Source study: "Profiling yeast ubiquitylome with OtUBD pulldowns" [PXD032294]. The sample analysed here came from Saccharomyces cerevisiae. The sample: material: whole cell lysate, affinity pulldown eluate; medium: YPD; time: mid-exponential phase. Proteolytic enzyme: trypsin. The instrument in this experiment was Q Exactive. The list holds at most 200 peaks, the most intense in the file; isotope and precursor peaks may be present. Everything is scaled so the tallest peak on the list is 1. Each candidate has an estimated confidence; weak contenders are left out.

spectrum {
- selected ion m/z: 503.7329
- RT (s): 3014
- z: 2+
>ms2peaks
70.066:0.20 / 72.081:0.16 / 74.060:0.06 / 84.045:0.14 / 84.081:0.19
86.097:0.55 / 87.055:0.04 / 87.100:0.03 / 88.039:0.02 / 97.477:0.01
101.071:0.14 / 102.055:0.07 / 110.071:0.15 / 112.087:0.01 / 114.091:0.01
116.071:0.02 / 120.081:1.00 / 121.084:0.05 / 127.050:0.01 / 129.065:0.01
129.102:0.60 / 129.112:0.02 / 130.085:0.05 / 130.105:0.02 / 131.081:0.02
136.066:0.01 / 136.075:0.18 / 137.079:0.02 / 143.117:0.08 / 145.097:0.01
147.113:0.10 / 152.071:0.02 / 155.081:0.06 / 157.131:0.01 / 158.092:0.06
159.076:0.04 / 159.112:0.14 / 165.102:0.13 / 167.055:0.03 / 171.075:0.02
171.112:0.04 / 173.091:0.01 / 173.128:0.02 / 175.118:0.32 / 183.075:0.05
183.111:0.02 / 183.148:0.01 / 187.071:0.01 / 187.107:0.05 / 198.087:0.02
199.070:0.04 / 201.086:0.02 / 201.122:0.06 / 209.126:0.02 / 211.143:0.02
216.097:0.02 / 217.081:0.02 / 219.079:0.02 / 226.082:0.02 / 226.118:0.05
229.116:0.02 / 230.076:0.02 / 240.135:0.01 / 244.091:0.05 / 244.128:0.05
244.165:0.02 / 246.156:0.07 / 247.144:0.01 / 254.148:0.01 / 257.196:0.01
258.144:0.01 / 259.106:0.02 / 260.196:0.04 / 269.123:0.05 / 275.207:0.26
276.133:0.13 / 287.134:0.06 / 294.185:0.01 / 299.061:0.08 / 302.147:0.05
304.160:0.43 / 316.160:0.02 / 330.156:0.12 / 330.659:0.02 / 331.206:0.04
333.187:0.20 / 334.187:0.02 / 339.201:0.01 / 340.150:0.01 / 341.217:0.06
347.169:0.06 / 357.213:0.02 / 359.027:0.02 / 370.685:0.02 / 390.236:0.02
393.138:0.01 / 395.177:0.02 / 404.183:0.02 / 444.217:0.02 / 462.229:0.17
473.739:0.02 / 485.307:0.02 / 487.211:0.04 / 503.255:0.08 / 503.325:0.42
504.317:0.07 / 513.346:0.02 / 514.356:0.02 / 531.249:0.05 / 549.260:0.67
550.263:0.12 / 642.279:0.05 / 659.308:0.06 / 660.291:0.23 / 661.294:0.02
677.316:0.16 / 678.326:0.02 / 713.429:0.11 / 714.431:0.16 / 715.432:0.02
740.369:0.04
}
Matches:
#1 [Gln->pyro-Glu]-QAFQSESAR (firm, 99%)
Modified residues: cyclisation to pyroglutamate on the N-terminus; Chemical formula: C42H63N13O16; Error: -0.3 ppm; Matched intensity: 40%; Observed mass: 1005.451 Da; Order not shown by the fragments: Q1-A2
Peak annotations: a1+ (84.045), Q immonium (101.071), E immonium (102.055), R-NH3 immonium (112.087), F immonium (120.081), F immonium 13C (121.084), R immonium (129.112), a2+ (155.081), y1-NH3+ (158.092), y1+ (175.118), b2+ (183.075), y2+ (246.156), a3+ (302.147), y3-NH3+ (316.160), y6-H2O++ (330.156), y6-H2O++ 13C (330.659), y3+ (333.187), y3+ 13C (334.187), internal AFQ (347.169), y7-NH3++ (404.183), y4-H2O+ (444.217), y4+ (462.229), y5-H2O+ (531.249), y5+ (549.260), y5+ 13C (550.263), y6-H2O+ (659.308), y6-NH3+ (660.291), y6-NH3+ 13C (661.294), y6+ (677.316)